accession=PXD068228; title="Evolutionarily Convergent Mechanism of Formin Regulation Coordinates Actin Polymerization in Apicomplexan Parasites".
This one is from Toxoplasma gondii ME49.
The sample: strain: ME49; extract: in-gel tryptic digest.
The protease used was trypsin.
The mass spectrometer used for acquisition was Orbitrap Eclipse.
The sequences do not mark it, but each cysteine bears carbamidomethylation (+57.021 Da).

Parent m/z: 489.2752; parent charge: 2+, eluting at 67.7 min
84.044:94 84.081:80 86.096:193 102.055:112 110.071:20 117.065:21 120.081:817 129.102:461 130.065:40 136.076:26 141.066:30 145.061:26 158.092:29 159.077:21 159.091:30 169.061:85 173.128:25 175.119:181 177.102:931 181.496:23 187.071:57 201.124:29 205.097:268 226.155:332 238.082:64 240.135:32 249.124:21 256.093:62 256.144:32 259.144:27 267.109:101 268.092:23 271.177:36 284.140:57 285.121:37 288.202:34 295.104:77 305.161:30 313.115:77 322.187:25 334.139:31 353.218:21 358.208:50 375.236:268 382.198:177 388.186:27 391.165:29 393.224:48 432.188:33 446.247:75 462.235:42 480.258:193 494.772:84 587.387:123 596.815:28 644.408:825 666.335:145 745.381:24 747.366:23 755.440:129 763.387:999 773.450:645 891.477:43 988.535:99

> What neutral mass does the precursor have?
From (m/z − 1.00728) × 2 we get 976.536 Da.

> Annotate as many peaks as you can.
177.10 -> a2, 644.41 -> y6, 120.08 -> imm(F), 773.45 -> y7, 205.10 -> b2, 375.24 -> y3, 86.10 -> imm(L/I), 175.12 -> y1, 755.44 -> y7-H2O, 587.39 -> y5, 102.06 -> imm(E), 84.04 -> imm(E-H2O), 358.21 -> y3-NH3, 271.18 -> y2-NH3, 288.20 -> y2, 334.14 -> b3, 391.17 -> b4, 158.09 -> y1-NH3, 201.12 -> int(IS), 173.13 -> int(IS-CO)

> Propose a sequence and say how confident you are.
GFEGVISLR
Probability: 0.99
Probably mixed in: EGSGFPKPWSAFR, 3+, precursor 489.25. Ions: 187.07 -> b2, 322.19 -> y2, 393.22 -> y3, 480.26 -> y4, 666.34 -> y5, 763.39 -> y6, 891.48 -> y7, 988.54 -> y8